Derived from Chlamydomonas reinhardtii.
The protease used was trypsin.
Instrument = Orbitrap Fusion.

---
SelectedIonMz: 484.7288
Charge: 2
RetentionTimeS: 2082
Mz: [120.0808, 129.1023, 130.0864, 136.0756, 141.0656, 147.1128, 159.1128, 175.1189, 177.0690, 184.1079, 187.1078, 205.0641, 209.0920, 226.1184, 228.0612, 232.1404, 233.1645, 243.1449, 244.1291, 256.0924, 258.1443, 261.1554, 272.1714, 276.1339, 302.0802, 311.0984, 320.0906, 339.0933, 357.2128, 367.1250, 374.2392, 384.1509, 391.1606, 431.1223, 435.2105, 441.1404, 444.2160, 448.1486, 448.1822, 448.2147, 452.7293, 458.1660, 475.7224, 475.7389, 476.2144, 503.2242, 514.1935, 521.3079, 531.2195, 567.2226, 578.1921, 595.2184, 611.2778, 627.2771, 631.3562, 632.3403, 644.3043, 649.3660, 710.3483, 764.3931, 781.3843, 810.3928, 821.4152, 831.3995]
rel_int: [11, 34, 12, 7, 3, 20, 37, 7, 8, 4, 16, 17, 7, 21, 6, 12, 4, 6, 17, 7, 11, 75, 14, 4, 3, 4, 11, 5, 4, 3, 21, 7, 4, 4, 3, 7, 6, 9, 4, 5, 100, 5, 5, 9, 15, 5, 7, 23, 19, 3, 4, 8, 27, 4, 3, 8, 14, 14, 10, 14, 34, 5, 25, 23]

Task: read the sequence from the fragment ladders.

The 2+ precursor ion, m/z 484.7288, has neutral mass 967.443 Da.

The y series is read from the C-terminus and starts from water plus a proton (19.018):
y1 147.1128: +128.0950 = K
y2 261.1554: +114.0426 = N
y3 374.2392: +113.0838 = L/I
y4 521.3079: +147.0687 = F
y5 649.3660: +128.0581 = Q
y6 764.3931: +115.0271 = D
y7 821.4152: +57.0221 = G
Gap from the last y ion to MH+: 147.04 = M(+15.99)

b-ion series, N-terminus onward, starting at 1.007 (a proton):
b2 205.0641: +204.0568 = tentatively C + T, or G + M(+15.99), order unknown
b3 320.0906: +115.0265 = D
b4 448.1486: +128.0580 = Q
b5 595.2184: +147.0698 = F
Difference between MH+ less water and the last b ion: 355.22 = residues left unassigned

Answer: the peptide is M(+15.99)GDQFINK, with calculated mass 967.443 Da. The ladders do not distinguish L from I.

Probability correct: 0.99
Labelled peaks:
452.73: precursor-CH4SO²⁺
261.16: y2
129.10: y1-H2O
821.42: y7
521.31: y4
374.24: y3
147.11: y1
531.22: b5-CH4SO
244.13: y2-NH3
205.06: b2
476.21: precursor-NH3²⁺
764.39: y6
649.37: y5
644.30: b6-CH4SO
130.09: y1-NH3
120.08: immonium F
320.09: b3
448.15: b4
595.22: b5
632.34: y5-NH3
177.07: a2
384.15: b4-CH4SO
256.09: b3-CH4SO
243.14: y2-H2O
475.72: precursor-H2O²⁺
357.21: y3-NH3
431.12: b4-NH3
391.16: int(DQF)
448.18: int(GDQF)
578.19: b5-NH3
567.22: a5
302.08: b3-H2O
141.07: b2-CH4SO